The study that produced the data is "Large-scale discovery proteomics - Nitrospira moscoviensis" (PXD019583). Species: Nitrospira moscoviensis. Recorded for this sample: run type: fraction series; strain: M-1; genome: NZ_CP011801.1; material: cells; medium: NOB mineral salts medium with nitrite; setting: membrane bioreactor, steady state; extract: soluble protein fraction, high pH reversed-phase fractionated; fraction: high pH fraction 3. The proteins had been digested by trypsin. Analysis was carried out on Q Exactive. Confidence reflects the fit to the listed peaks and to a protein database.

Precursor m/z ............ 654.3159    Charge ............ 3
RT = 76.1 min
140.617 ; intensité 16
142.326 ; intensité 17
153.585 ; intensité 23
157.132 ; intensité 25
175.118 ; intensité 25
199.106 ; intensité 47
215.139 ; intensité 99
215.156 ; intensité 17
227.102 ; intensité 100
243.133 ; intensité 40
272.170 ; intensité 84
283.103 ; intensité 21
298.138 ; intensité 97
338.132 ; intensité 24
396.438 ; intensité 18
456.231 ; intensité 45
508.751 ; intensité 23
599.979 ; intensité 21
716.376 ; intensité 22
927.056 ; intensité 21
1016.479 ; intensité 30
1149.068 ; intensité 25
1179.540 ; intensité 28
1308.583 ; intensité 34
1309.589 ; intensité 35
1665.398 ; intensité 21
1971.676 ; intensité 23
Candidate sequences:
  IEPEAIEYGENFISH[+57.0215]R [40%]
  something unlisted [60%]
Observed mass: 1959.926 Da
Assigned peaks: 175.118 [y1]; 215.139 [a2]; 243.133 [b2]; 298.138 [PEA internal]; 456.231 [y3]; 508.751 [y8(2+)]; 716.376 [y5]; 1016.479 [y8]; 1179.540 [y9]; 1308.583 [y10]; 1309.589 [y10 13C]